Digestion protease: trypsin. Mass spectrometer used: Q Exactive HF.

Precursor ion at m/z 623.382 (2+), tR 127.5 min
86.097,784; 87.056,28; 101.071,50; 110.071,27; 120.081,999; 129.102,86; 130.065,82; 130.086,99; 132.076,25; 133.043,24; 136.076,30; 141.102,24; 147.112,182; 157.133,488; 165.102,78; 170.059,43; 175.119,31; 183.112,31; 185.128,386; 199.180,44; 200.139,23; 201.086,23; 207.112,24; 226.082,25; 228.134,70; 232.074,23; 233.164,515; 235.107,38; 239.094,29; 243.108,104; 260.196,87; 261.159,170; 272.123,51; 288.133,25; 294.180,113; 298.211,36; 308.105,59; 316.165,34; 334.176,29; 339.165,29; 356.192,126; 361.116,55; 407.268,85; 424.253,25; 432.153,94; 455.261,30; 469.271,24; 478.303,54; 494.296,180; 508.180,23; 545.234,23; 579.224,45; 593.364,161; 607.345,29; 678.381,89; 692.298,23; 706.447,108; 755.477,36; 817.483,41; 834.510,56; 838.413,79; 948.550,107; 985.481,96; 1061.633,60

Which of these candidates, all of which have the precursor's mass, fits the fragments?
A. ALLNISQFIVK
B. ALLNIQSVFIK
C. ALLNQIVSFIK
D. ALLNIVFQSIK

Best fit: C
Matched b and y fragment ions: 6 for A, 9 for B, 11 for C and 7 for D.

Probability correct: 0.99
Annotated peaks: L/I immonium = 86.10, N immonium = 87.06, Q immonium = 101.07, F immonium = 120.08, y1-H2O = 129.10, y1-NH3 = 130.09, y1 = 147.11, a2 = 157.13, b2 = 185.13, internal-LN-CO = 200.14, internal-SF-CO = 207.11, internal-LN = 228.13, internal-SF = 235.11, internal-NQ = 243.11, y2 = 260.20, b3 = 298.21, internal-VSF-H2O = 316.17, internal-VSF = 334.18, internal-LNQ = 356.19, y3 = 407.27, internal-NQIV = 455.26, y4 = 494.30, y5 = 593.36, y6 = 706.45, y7-NH3 = 817.48, y7 = 834.51, y8 = 948.55, y9 = 1061.63
Probable second peptide in the scan: FLFC[Carbamidomethyl]AEAIFK/2 at m/z 623.32, with b2 = 261.16, y2 = 294.18, y4 = 478.30, y5 = 607.35, y6 = 678.38, y7 = 838.41, y8 = 985.48